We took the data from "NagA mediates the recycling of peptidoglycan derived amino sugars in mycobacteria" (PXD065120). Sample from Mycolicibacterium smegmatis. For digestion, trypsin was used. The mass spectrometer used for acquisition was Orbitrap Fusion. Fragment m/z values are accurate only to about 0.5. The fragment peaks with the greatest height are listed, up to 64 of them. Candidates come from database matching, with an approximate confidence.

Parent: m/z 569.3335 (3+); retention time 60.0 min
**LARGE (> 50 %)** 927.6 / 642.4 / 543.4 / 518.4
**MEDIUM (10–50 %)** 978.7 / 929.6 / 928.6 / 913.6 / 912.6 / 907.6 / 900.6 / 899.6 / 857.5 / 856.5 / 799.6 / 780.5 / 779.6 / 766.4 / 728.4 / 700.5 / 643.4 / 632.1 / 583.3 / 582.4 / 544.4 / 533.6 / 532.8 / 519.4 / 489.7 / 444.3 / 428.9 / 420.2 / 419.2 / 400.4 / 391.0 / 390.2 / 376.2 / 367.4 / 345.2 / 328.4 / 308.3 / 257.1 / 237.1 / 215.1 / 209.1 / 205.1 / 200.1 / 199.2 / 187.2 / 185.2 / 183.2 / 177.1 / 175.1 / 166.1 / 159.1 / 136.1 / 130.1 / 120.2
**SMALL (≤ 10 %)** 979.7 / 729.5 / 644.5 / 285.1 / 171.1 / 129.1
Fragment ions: 175.1 y1 +R | 345.2 y3 +IG | 444.3 y4 +V | 543.4 y5 +V | 642.4 y6 +V | 779.6 y7 +H | 390.2 y7(2+) | 907.6 y9 +GA | 978.7 y10 +A | 489.7 y10(2+) | 419.2 b3 +RFD | 518.4 b4 +V | 308.3 b5(2+) +P | 728.4 b6 +I | 799.6 b7 +A | 400.4 b7(2+) | 856.5 b8 +G | 428.9 b8(2+) | 927.6 b9 +A | 532.8 b10(2+) +H | 582.4 b11(2+) +V | 632.1 b12(2+) +V | 215.1 y2-NH3 | 129.1 a1 | 700.5 a6 | 766.4 b15(2+) or y15-H2O(2+) | 120.2 immonium F | 420.2 b3 M+1 | 544.4 y5 M+1 | 643.4 y6 M+1 | 729.5 b6 M+1 | 780.5 y7 M+1 | 857.5 b8 M+1 | 928.6 b9 M+1 | 979.7 y10 M+1
Call: RFDVPIAGAHVVVIGR, confident
Modified residues: none
Formula: C78H128N24O19
Calculated monoisotopic mass: 1704.9788 Da
Explained intensity: 63%
Bonds covered: 12 of 15
Protein's organism: Mycolicibacterium smegmatis
Precursor neutral mass: 1704.979 Da
Order not shown by the fragments: R1-D3, I14-G15